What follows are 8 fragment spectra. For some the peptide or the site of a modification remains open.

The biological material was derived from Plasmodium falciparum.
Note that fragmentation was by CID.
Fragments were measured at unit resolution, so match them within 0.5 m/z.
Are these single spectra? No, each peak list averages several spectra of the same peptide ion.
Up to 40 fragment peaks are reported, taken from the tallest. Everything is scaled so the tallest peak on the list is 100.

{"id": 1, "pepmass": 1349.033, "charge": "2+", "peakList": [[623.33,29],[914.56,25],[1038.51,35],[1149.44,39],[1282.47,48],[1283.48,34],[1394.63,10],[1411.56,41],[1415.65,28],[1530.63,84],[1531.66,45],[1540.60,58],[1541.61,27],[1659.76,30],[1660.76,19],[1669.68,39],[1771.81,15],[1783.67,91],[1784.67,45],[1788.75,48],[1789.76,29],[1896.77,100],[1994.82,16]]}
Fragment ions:
1896.77: y16
1783.67: y15
1530.63: b13
1540.60: y13
1282.47: y11
1788.75: b15
1531.66: b13 iso1
1784.67: y15 iso1
1411.56: y12
1149.44: y10-H2O
1669.68: y14
1038.51: y9
1283.48: y11 iso1
1659.76: b14
623.33: y5
1789.76: b15 iso1
1415.65: b12
1541.61: y13 iso1
914.56: b8
1660.76: b14 iso1
1994.82: y17-NH3
1771.81: b15-NH3
1394.63: y12-NH3
Putative IDs:
  KNNDVDDINEEEDEEGNDEDTMK, probability 0.90
Modifications: none
Molecular formula: C104H161N29O53S
Residues the ladder does not order: K1-D7, G16-D18, E19-K23

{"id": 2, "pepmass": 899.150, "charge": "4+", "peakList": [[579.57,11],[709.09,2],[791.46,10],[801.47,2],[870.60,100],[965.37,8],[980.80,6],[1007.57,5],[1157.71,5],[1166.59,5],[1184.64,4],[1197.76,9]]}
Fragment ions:
579.57: y11-H3PO4++
791.46: y23-H3PO4+++
1197.76: y22-H2O++
965.37: y18++
980.80: y19-H3PO4++
1166.59: y10-H2O
1184.64: y10
Putative IDs:
  QIAERPAEETGPQEEEGETAGEAPVS[Phospho]HHAATER, probability 0.25
  QIAERPAEETGPQEEEGETAGEAPVSHHAAT[Phospho]ER, probability 0.15
  QIAERPAEET[Phospho]GPQEEEGETAGEAPVSHHAATER, probability 0.10
  QIAERPAEETGPQEEEGET[Phospho]AGEAPVSHHAATER, probability 0.10
  none of these, probability 0.40
The site of the modification is ambiguous.

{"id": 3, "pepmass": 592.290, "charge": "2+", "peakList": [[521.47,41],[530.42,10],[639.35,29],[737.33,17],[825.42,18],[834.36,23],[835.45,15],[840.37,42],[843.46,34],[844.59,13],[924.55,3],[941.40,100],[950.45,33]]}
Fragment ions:
941.40: y8
840.37: y7
843.46: y8-H3PO4
950.45: b8
639.35: b6-H3PO4
834.36: b7-NH3
737.33: b6
835.45: b7-NH3 iso1
844.59: y8-H3PO4 iso1
924.55: y8-NH3
Putative IDs:
  NQTS[Phospho]LLNVSK, probability 0.75
  NQT[Phospho]SLLNVSK, probability 0.10
  none of these, probability 0.15
The site of the modification is ambiguous.

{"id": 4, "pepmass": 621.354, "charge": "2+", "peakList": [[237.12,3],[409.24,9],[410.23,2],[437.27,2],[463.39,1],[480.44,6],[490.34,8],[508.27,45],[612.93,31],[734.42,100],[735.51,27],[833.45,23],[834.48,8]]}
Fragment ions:
734.42: y6
508.27: b5
735.51: y6 iso1
833.45: y7
409.24: b4
490.34: b5-H2O
834.48: y7 iso1
480.44: a5
410.23: b4 iso1
Putative IDs:
  ASLHVPSVLYR, probability 0.60
  none of these, probability 0.40

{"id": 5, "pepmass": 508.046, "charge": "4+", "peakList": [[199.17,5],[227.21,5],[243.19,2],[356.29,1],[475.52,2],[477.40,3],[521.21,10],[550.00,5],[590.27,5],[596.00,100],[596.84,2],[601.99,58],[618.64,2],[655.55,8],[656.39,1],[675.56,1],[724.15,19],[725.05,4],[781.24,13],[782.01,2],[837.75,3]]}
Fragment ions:
601.99: y15+++
724.15: y12++
781.24: y13++
521.21: y13+++
199.17: a2
227.21: b2
550.00: y9++
837.75: y14++
618.64: y10++
356.29: b3
Putative IDs:
  ILEINPNHPIMIDLLKR, probability 0.90
Modifications: none
Molecular formula: C92H157N25O24S
Residues the ladder does not order: P6-N7, P9-R17

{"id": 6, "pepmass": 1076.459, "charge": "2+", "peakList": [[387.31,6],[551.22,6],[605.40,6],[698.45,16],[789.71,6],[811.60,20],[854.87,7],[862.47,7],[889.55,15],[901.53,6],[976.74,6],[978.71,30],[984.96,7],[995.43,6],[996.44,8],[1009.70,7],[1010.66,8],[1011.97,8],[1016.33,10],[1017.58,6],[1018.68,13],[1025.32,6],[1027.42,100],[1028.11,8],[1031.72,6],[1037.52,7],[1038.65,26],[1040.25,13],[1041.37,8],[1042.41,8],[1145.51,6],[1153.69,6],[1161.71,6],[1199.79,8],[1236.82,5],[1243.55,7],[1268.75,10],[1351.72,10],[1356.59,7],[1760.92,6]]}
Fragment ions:
1027.42: precursor-H3PO4++
1038.65: y8
811.60: y6
698.45: y5
889.55: y14-H3PO4++
1016.33: b8-H3PO4
1351.72: y11-H3PO4
1268.75: y10
1356.59: b11-H3PO4
1243.55: b10-H3PO4
854.87: y13++
1153.69: y9
901.53: b7-H3PO4
605.40: b5-H3PO4
789.71: y12++
551.22: y4
Putative IDs:
  IYS[Phospho]MKT[Phospho]DDNIIFEFQK, probability 0.95
Modifications: phosphorylation on S3 and phosphorylation on T6
Molecular formula: C91H140N20O34P2S
Residues the ladder does not order: I1-S3, K5-T6, N9-I10, E13-K16

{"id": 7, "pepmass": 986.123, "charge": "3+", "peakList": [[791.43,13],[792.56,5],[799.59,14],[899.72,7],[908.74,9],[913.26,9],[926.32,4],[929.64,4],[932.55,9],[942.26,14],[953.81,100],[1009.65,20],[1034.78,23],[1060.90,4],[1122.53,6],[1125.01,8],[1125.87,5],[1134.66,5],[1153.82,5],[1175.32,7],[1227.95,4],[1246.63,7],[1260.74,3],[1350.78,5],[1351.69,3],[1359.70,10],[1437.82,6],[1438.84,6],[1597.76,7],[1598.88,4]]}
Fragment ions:
953.81: precursor-H3PO4+++
1034.78: y17++
1009.65: y8
799.59: y13++
942.26: y23-H2O+++
791.43: b7-H3PO4
1359.70: b11
908.74: y7 or b15-H2O++
1246.63: b10
1597.76: y13
1175.32: y19++
1437.82: y12
1438.84: y12 iso1
792.56: b7-H3PO4 iso1
1350.78: y11
1598.88: y13 iso1
1351.69: y11 iso1
Putative IDs:
  NELHNNS[Phospho]PFLIC[Carbamidomethyl]SNNITDIEEFKK, probability 0.90
Modifications: phosphorylation on S7 and carbamidomethylation on C12
Molecular formula: C125H195N34O45PS
Residues the ladder does not order: N1-N5, N6-S7, P8-L10, N14-I16, T17-K24

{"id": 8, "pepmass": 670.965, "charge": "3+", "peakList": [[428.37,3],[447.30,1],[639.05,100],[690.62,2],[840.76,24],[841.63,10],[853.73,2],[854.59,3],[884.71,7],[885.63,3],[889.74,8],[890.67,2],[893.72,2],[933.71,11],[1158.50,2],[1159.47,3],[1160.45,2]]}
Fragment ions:
840.76: b14++
1158.50: b10
447.30: y4
Putative IDs:
  AYADIES[Phospho]RGDYKDDGKK, probability 0.40
  AY[Phospho]ADIESRGDYKDDGKK, probability 0.40
  AYADIESRGDY[Phospho]KDDGKK, probability 0.10
The site of the modification is ambiguous.